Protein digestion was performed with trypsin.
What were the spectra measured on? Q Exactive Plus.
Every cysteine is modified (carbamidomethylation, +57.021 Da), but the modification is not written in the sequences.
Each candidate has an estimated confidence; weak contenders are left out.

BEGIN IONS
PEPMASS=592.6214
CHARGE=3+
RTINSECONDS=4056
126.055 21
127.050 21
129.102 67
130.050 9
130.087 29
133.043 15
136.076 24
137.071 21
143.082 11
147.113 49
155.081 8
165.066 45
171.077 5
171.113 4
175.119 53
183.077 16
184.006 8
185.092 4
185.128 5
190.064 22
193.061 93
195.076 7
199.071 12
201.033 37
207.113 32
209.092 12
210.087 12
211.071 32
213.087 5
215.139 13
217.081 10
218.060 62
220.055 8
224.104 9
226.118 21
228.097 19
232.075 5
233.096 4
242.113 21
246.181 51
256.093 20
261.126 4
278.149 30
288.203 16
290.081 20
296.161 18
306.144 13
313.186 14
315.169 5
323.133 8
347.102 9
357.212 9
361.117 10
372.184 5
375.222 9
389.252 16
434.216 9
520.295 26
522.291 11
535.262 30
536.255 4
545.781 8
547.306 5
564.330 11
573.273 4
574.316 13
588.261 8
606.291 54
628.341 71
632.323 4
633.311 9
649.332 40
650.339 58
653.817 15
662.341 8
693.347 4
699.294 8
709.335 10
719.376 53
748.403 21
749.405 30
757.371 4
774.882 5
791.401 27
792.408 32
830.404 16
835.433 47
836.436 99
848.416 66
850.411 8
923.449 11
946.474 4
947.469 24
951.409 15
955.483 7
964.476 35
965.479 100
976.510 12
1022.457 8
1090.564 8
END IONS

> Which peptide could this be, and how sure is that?
1. (ac)-QGLETDNKELACEVK (prob. 85%)
2. anything else (prob. 15%)

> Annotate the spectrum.
- 129.102: y1-18
- 130.087: y1-17
- 133.043: immonium C(cam)
- 143.082: a1
- 147.113: y1
- 171.077: b1
- 210.087: b2-18
- 211.071: b2-17
- 228.097: b2
- 246.181: y2
- 313.186: a3
- 357.212: y3-18
- 361.117: int. ACE
- 375.222: y3
- 545.781: y9^2
- 606.291: y5
- 653.817: y11^2
- 709.335: y12-18^2
- 719.376: y6
- 774.882: y13^2
- 830.404: y7-18
- 848.416: y7
- 976.510: y8
- 1090.564: y9

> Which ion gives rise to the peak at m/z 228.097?
m/z 228.097 is labelled b2, which refers to the first 2 residues (QG), charge 1+.

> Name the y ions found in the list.
y1, y2, y3, y5, y6, y7, y8, y9, y11 and y13.

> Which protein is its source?
Myosin-10 (Myh10, Q61879), residues 1227 to 1241.